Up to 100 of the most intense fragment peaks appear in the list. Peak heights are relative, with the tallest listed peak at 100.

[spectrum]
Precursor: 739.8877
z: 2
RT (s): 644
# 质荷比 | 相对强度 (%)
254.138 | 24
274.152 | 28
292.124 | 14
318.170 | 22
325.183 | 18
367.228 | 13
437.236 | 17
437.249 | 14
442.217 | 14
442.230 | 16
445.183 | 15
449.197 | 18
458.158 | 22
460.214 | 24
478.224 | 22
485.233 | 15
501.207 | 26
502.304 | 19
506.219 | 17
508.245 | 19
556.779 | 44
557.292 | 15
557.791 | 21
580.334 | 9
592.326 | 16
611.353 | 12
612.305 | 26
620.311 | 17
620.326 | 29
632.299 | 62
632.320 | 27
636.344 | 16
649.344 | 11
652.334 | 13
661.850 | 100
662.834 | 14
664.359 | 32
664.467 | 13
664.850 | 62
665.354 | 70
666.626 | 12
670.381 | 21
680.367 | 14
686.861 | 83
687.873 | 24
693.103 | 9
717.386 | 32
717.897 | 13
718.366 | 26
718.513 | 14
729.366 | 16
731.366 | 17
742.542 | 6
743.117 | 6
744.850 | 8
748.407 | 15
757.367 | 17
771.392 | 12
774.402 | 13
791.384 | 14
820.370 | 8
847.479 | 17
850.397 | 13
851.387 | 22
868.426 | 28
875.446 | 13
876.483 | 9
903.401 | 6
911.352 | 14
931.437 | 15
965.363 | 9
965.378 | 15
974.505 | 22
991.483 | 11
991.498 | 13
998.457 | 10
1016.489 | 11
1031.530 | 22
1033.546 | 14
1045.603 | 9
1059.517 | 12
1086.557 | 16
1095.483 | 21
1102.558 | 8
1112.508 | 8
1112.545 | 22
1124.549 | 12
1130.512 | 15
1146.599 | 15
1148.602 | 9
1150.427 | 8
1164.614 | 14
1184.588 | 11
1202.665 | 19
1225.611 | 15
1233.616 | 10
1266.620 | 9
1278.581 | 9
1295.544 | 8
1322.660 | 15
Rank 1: [Carbamidomethyl]-VPLPFHVEQEAR (good)
Modifications: carbamidomethylation on the N-terminus | Chemical formula: C67H103N19O19 | Cleavages seen: 8 of 11 | Protein match: thioredoxin-dependent peroxiredoxin (Prdx4, B1AZS9) | Location: 25-36 | Precursor neutral mass: 1477.761 Da | Order not shown by the fragments: E8-E10, A11-R12
Marked peaks:
367.228	b3+
508.245	y8++
556.779	y9++
592.326	int. PLPFH
611.353	b5+
632.299	y5+
661.850	y11++
731.366	y6+
748.407	b6+
847.479	b7+
851.387	y7-NH3+
868.426	y7+
998.457	y8-NH3+
1086.557	b9-H2O+
1112.545	y9+
1225.611	y10+
1233.616	b10+
1322.660	y11+

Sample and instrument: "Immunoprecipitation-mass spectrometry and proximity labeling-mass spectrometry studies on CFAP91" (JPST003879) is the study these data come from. Sample origin: Mus musculus. Recorded for this sample: method: nanoLC-MS/MS, timsTOF Pro. Proteolysis was carried out with trypsin.